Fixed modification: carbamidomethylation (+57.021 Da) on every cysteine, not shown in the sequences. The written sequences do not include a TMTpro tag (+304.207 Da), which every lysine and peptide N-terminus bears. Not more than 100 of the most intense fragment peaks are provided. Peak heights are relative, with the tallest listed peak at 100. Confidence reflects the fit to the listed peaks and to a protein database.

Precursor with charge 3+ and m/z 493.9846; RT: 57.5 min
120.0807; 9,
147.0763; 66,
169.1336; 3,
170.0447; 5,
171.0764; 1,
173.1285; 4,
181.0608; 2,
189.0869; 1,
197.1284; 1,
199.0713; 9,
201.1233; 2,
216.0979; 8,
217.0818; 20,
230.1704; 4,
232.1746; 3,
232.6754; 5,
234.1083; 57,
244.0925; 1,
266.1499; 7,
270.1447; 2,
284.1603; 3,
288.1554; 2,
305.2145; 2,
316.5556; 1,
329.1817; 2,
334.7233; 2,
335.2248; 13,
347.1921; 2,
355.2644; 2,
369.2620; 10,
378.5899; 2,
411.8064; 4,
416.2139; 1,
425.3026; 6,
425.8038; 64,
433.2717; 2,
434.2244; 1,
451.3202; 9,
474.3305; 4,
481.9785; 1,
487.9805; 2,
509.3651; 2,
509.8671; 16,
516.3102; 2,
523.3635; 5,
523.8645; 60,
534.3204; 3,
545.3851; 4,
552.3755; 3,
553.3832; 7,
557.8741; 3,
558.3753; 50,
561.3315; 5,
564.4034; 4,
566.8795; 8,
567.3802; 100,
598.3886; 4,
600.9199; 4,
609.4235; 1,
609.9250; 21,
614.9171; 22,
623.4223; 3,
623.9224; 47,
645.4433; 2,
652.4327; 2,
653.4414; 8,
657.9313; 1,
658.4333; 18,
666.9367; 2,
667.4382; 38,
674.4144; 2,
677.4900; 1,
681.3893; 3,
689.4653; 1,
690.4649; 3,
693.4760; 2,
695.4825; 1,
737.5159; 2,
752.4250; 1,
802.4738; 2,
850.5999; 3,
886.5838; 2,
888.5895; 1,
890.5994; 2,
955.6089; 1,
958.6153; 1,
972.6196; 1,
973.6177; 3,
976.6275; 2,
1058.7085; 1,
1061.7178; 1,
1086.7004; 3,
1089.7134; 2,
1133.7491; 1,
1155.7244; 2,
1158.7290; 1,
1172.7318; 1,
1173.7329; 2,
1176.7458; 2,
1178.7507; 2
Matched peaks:
147.0763: y1
234.1083: y2
347.1921: y3
434.2244: y4
737.5159: b1
369.2620: b1^2+
850.5999: b2
425.8038: b2^2+
474.3305: b3^2+
523.8645: b4^2+
1133.7491: b5
567.3802: b5^2+
623.9224: b6^2+
667.4382: b7^2+
216.0979: y2-H2O
217.0818: y2-NH3
329.1817: y3-H2O
416.2139: y4-H2O
558.3753: b5-H2O^2+
614.9171: b6-H2O^2+
658.4333: b7-H2O^2+
487.9805: precursor-H2O^3+
169.1336: internal-PV-CO
173.1285: internal-SL-CO
197.1284: internal-PV
201.1233: internal-SL
266.1499: internal-PVS-H2O
270.1447: internal-SLS-H2O
284.1603: internal-PVS
288.1554: internal-SLS
305.2145: whole tag
Interpretation: KLPVSLSQ
Conf.: high, 99%
Precursor mass error: +0.1 ppm; Explained intensity: 72%; Bonds covered: 7 of 7; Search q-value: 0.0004; Taxon: Mus musculus; Observed mass: 1478.932 Da; Stretches of unproven order: none

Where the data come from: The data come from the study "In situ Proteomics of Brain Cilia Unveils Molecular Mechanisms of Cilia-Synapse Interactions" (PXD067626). Species: Mus musculus. Sample details: extract: streptavidin-enriched biotinylated proteins; fraction: fraction 10. Proteins were subjected to digestion with trypsin. Fragmentation technique: HCD.